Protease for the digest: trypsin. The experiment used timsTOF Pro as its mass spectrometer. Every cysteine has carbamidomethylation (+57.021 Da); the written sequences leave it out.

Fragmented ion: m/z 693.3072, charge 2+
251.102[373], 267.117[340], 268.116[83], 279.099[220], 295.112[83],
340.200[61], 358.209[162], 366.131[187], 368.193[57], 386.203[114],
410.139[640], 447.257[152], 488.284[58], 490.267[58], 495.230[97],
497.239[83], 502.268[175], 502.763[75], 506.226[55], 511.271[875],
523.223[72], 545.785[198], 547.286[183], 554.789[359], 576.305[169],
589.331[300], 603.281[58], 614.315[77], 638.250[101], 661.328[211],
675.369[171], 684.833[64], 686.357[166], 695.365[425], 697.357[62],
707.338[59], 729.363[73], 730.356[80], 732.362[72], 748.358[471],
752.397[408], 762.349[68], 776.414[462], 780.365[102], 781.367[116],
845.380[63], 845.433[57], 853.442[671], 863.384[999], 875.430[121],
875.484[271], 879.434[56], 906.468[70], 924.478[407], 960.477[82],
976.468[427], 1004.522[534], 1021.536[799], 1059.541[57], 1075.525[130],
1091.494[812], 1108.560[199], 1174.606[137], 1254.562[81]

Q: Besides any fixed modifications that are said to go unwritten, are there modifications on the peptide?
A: No, nothing to report.

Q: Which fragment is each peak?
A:
y4: 490.267
y5 +G: 547.286
y6 +N: 661.328
y7 +S: 748.358
y8 +D: 863.384
y9 +I: 976.468
y10 +D: 1091.494
y11 +Y: 1254.562
b2 +MY: 295.112
b3 +D: 410.139
b4 +I: 523.223
b5 +D: 638.250
y3-NH3: 386.203
y7-H2O: 730.356
y8-H2O: 845.380
a2: 267.117
a4: 495.230

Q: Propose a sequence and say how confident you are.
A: {"MYDIDSNGSIDR": "99%"}

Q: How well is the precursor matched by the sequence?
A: Taking 693.3037 as the calculated m/z, the error equals +5.0 ppm.

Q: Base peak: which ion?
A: At m/z 863.384 the ion is y8, which denotes the last 8 residues (DSNGSIDR), charge 1+.

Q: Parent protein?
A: EF-hand domain-containing protein (XAT740_LOCUS38056, A0A815R5X2, Adineta ricciae), residues 117 to 128; the same sequence is also encoded elsewhere (other genes: 4).

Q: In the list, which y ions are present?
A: y4, y5, y6, y7, y8, y9, y10 and y11.